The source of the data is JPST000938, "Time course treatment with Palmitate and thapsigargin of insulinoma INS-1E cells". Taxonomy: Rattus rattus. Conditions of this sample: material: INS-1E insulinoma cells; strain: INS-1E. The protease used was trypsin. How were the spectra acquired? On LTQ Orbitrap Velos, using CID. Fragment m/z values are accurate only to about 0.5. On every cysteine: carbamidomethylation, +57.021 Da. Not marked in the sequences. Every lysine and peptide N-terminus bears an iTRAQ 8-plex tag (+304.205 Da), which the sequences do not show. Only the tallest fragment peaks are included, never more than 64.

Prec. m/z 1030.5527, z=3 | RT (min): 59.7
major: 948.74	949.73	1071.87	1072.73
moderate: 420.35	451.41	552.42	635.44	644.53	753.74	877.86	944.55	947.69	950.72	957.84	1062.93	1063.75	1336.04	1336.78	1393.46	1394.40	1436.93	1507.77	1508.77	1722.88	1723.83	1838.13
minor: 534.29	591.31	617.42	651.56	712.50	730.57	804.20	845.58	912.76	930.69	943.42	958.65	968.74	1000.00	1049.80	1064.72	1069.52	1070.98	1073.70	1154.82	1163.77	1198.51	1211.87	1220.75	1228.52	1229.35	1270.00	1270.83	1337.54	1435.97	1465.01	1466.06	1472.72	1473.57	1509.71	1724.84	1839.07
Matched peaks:
* 1071.87 = b(15)^2
* 948.74 = y(6)
* 949.73 = y(6) M+1
* 420.35 = b(1)
* 1336.04 = y(20)^2
* 1063.75 = y(7)
* 552.42 = y(2)
* 451.41 = y(1)
* 635.44 = b(3)
* 1336.78 = y(9)
* 944.55 = b(6)
* 753.74 = b(10)^2
* 651.56 = y(3)
* 804.20 = b(11)^2
* 534.29 = b(2)
* 845.58 = b(5)
* 930.69 = y(6)-H2O
* 617.42 = b(3)-H2O
* 1163.77 = b(17)^2
* 1064.72 = y(7) M+1
Top hit: DNTPLVERFETFCLDPSLVTK
Confidence in the match: 99%
Modified residues: only the fixed ones | Chemical formula: C124[13C]14H221N33[15N]2O42S | Calculated monoisotopic mass: 3088.6364 Da | Share of listed intensity explained: 57% | Bonds covered: 14 of 20 | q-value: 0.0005 | Measured neutral mass: 3088.636 Da | Order not shown by the fragments: P4-L5, E7-E10, C13-L14, P16-S17